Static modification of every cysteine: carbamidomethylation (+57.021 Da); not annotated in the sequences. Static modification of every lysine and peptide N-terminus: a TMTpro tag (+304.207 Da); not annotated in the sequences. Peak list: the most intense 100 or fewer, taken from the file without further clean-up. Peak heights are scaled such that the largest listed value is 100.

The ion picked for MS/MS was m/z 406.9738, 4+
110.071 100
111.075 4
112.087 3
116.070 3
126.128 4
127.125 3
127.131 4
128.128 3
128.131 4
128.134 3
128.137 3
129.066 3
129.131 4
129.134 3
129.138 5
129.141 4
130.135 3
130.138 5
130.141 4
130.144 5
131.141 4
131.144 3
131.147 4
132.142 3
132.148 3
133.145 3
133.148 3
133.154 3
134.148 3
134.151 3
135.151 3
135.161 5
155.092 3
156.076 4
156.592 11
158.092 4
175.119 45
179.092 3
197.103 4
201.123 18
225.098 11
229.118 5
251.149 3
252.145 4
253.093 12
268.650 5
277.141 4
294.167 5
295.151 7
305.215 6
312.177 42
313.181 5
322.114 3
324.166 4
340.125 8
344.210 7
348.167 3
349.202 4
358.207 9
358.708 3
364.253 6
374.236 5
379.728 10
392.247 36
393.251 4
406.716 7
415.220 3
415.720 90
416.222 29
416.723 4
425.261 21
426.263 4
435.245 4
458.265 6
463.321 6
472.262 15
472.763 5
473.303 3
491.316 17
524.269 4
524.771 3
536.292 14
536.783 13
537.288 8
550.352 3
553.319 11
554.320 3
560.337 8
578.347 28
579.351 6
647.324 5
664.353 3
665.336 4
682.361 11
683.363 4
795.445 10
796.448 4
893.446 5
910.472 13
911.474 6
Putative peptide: SVSHDLEQLHR - confident, 99%
Mods: only the fixed ones; Monoisotopic mass: 1623.8654 Da; Mass error: +0.5 ppm; Explained intensity: 92%; Measured neutral mass: 1623.866 Da; Order not shown by the fragments: none
What each peak is: 175.119 -> y1 +R, 312.177 -> y2 +H, 156.592 -> y2++, 425.261 -> y3 +L, 553.319 -> y4 +Q, 682.361 -> y5 +E, 795.445 -> y6 +L, 910.472 -> y7 +D, 524.269 -> y8++ +H, 392.247 -> b1 +S, 491.316 -> b2 +V, 578.347 -> b3 +S, 358.207 -> b4++ +H, 415.720 -> b5++ +D, 472.262 -> b6++ +L, 536.783 -> b7++ +E, 158.092 -> y1-NH3, 294.167 -> y2-H2O, 295.151 -> y2-NH3, 536.292 -> y4-NH3, 268.650 -> y4-NH3++, 664.353 -> y5-H2O, 665.336 -> y5-NH3, 893.446 -> y7-NH3, 473.303 -> b2-H2O, 560.337 -> b3-H2O, 349.202 -> b4-H2O++, 364.253 -> a1, 463.321 -> a2, 550.352 -> a3, 197.103 -> int. SH-CO, 201.123 -> int. DL-CO, 225.098 -> int. SH, 229.118 -> int. DL, 251.149 -> int. LH, 253.093 -> int. HD, 322.114 -> int. SHD-H2O, 324.166 -> int. VSH, 340.125 -> int. SHD, 110.071 -> Imm-H, 112.087 -> Imm-R-NH3, 305.215 -> cleaved tag, 126.128 -> tag reporter, 127.125 -> tag reporter, 127.131 -> tag reporter, 128.128 -> tag reporter, 128.131 -> tag reporter, 128.134 -> tag reporter, 128.137 -> tag reporter, 129.131 -> tag reporter, 129.134 -> tag reporter, 129.138 -> tag reporter, 129.141 -> tag reporter, 130.135 -> tag reporter, 130.138 -> tag reporter, 130.141 -> tag reporter, 130.144 -> tag reporter, 131.141 -> tag reporter, 131.144 -> tag reporter, 131.147 -> tag reporter, 132.142 -> tag reporter, 132.148 -> tag reporter, 133.145 -> tag reporter, 133.148 -> tag reporter, 133.154 -> tag reporter, 134.148 -> tag reporter, 134.151 -> tag reporter, 135.151 -> tag reporter, 135.161 -> tag reporter, 111.075 -> Imm-H iso1, 313.181 -> y2 iso1, 358.708 -> b4++ iso1, 393.251 -> b1 iso1, 416.222 -> b5++ iso1, 416.723 -> b5++ iso2, 426.263 -> y3 iso1, 472.763 -> b6++ iso1, 524.771 -> y8++ iso1, 537.288 -> b7++ iso1, 554.320 -> y4 iso1, 579.351 -> b3 iso1, 683.363 -> y5 iso1, 796.448 -> y6 iso1, 911.474 -> y7 iso1

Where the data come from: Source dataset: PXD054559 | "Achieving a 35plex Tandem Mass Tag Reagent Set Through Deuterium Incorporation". The sample was prepared from Homo sapiens. Sample conditions: material: cells. Proteolysis was carried out with trypsin. The experiment used HCD for fragmentation.